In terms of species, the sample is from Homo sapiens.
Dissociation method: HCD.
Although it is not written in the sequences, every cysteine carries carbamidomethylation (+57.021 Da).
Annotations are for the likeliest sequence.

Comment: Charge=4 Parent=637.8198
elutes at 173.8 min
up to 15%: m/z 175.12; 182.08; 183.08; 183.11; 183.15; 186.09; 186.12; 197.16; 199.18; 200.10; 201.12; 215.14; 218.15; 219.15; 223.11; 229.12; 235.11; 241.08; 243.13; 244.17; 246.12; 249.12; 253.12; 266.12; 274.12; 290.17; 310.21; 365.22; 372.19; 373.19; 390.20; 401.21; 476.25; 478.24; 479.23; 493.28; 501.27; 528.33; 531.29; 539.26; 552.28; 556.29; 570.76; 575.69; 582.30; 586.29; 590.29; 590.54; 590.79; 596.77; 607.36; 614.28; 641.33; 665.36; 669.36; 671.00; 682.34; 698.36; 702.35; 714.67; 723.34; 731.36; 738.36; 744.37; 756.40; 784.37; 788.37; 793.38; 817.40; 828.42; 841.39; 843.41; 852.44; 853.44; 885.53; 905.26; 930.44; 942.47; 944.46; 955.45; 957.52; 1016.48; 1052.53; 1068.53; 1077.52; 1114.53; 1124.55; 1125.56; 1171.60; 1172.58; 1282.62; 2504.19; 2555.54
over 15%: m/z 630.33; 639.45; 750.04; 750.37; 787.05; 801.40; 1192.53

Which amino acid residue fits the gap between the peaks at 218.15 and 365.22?
The separation is 147.07, consistent with phenylalanine (F) at residue mass 147.07.

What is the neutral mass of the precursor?
Applying (m/z − 1.00728) × 4 yields 2547.250 Da.

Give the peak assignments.
750.37: y_20+++ M+1; 801.40: y_7; 750.04: y_20+++; 630.33: y_5; 1192.53: y_10; 539.26: y_9++; 930.44: y_8; 1077.52: y_9; 596.77: y_10++; 201.12: y_2-NH3; 218.15: y_2; 401.21: y_7++; 365.22: y_3; 744.37: y_6; 784.37: y_7-NH3; 1052.53: y_18++; 493.28: y_4; 1124.55: y_20++; 476.25: y_4-NH3; 183.11: y_3++

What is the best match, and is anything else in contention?
  TAQGSSELRVDLVDFEGNHQFAK: secure, 99%

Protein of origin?
Ficolin-1 (FCN1, O00602), residues 197 to 219.